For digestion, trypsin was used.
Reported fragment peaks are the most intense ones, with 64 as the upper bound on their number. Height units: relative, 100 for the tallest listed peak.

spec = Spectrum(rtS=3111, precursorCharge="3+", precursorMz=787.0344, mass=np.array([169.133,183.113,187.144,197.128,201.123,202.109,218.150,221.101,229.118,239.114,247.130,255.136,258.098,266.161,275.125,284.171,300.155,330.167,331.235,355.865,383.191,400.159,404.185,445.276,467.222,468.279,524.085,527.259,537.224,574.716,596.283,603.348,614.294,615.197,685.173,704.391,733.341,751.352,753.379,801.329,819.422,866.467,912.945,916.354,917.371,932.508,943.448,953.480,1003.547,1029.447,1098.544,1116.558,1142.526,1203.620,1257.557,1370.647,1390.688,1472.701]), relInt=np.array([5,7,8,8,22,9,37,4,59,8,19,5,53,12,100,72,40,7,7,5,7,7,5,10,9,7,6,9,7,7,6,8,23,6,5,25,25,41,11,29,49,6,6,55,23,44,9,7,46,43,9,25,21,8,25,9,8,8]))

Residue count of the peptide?
20 amino acid residues.

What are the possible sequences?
{"HHFDTIHTLDILDC[Carbamidomethyl]NAGDHK": 0.99}

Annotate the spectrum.
y2	284.171
y5	527.259
y7	801.329
y8	916.354
y9	1029.447
y10	1142.526
y11	1257.557
y12	1370.647
b2	275.125
b4	537.224
b6	751.352
y2-18	266.161
b3-18	404.185
b6-18	733.341
b16-18^2+	943.448
a2	247.130
int. LD-28	201.123
int. LD	229.118
int. HT	239.114
int. DTI	330.167
int. HFD	400.159
int. DTIH	467.222

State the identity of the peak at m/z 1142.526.
The peak at m/z 1142.526 is the ion y10, which here means the last 10 residues (ILDCNAGDHK), charge 1+.